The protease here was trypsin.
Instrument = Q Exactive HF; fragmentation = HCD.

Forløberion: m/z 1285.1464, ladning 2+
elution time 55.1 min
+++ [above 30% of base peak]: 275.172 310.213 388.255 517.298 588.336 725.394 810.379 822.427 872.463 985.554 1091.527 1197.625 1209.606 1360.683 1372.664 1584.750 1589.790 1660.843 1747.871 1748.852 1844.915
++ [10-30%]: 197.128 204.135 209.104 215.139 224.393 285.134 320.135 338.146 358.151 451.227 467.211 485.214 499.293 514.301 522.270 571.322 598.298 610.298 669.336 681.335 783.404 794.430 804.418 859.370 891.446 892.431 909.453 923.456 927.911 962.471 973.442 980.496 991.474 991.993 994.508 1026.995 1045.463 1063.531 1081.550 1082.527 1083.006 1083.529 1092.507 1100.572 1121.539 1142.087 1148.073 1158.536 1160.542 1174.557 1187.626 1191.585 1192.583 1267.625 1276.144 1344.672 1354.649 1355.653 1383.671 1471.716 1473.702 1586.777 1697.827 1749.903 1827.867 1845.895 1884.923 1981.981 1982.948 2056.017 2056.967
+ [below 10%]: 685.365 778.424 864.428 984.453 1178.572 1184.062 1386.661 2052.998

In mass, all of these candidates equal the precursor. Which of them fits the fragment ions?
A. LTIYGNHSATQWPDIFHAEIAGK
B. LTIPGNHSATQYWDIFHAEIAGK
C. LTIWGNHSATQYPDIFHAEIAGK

Answer: C, LTIWGNHSATQYPDIFHAEIAGK.

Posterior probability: 99%
Interpreted peaks:
y11 1197.625
y6 588.336
b12 1372.664
y7 725.394
y16 1747.871
y12 1360.683
y8 872.463
b7 822.427
y5 517.298
y9 985.554
b11 1209.606
y3 275.172
b3-H2O 310.213
b19^2 1091.527
b14 1584.750
y4 388.255
y15 1660.843
y14 1589.790
b16 1844.915
a7 794.430
b8 909.453
b9 980.496
b10 1081.550
y2 204.135
internal HAE 338.146
b12-NH3 1355.653
internal PDIFHA 681.335
internal HA 209.104
b15 1697.827
y13-NH3 1471.716
b20^2 1148.073
precursor-H2O^2 1276.144
y17 1884.923
b11-NH3 1192.583
b8-H2O 891.446
internal HAEI 451.227
b5 571.322
b11-H2O 1191.585
b17 1981.981
b7-H2O 804.418
a12 1344.672
b10-H2O 1063.531
b19-NH3^2 1083.006
b18^2 1026.995
b17^2 991.474
b2 215.139
b4 514.301
y19 2056.017
y10 1100.572
y20^2 1121.539
y10-NH3 1083.529
y5-H2O 499.293
b9-H2O 962.471
b19-H2O^2 1082.527
internal HAE-H2O 320.135
internal FHAE 485.214
internal FH 285.134
internal PDIFH 610.298
b2-H2O 197.128
b8-NH3 892.431
b16-NH3 1827.867
b12-H2O 1354.649
b21-H2O^2 1174.557
internal WGN 358.151
b6 685.365
b18 2052.998